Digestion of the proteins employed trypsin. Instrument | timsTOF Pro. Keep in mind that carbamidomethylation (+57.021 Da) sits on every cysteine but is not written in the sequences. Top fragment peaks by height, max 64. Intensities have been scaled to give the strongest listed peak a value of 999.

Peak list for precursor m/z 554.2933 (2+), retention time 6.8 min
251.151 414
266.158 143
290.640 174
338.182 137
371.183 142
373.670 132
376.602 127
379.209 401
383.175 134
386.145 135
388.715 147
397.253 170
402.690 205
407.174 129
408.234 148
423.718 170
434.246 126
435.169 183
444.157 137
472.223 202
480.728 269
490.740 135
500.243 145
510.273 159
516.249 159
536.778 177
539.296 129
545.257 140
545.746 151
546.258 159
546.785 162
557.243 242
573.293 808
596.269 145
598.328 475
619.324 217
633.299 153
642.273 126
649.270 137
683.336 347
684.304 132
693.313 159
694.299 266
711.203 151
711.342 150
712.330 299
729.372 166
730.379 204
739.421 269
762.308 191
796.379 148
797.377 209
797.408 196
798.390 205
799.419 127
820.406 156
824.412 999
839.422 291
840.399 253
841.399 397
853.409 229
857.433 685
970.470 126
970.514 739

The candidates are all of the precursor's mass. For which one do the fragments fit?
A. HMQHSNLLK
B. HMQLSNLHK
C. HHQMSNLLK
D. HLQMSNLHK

The answer is D.

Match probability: 99%
Assignments: 251.151 b2, 379.209 b3, 397.253 y3, 598.328 y5, 693.313 b6-H2O, 694.299 b6-NH3, 729.372 y6, 824.412 b7, 839.422 y7-H2O, 840.399 y7-NH3, 857.433 y7, 970.514 y8